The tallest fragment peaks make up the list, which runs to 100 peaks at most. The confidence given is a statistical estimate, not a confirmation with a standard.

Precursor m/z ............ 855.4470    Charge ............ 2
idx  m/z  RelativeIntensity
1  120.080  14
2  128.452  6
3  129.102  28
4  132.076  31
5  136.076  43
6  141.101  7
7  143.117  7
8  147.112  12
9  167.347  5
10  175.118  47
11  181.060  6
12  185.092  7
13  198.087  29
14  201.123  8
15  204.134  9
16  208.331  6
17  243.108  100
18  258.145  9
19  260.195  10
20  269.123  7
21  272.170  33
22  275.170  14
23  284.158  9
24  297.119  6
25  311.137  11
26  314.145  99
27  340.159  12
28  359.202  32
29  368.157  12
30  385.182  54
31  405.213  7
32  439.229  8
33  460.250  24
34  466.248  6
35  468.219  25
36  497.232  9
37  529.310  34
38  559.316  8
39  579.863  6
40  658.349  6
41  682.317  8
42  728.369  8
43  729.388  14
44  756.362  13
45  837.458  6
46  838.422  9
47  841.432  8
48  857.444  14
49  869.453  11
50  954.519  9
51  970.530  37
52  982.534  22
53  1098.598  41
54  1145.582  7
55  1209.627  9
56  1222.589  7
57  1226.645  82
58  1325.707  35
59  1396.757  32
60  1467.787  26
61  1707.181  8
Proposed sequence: (cam)-GQAAVQQLQAEGLSPR
Estimated confidence: 0.65
Neutral mass: 1708.879 Da
Peak assignments:
ion	m/z
y(1)	175.118
internal-SP	185.092
internal-LS	201.123
b(2)	243.108
internal-GLS	258.145
y(2)	272.170
b(3)-NH3	297.119
b(3)	314.145
y(3)	359.202
b(4)-NH3	368.157
b(4)	385.182
y(5)	529.310
y(6)	658.349
y(7)	729.388
y(8)	857.444
y(9)	970.530
y(10)	1098.598
y(11)-NH3	1209.627
y(11)	1226.645
y(12)	1325.707
y(13)	1396.757
y(14)	1467.787

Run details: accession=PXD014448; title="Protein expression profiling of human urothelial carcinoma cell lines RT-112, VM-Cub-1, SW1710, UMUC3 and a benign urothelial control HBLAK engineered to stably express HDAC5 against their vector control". This one is from Homo sapiens. Conditions of this sample: strain: UM-UC-3; material: cultured cells; genotype: HDAC5 overexpression (lentiviral); health: urothelial carcinoma; medium: DMEM GlutaMAX with 10% fetal calf serum. The peptides come from proteins digested with trypsin. MS2 spectra: HCD, acquired on Q Exactive.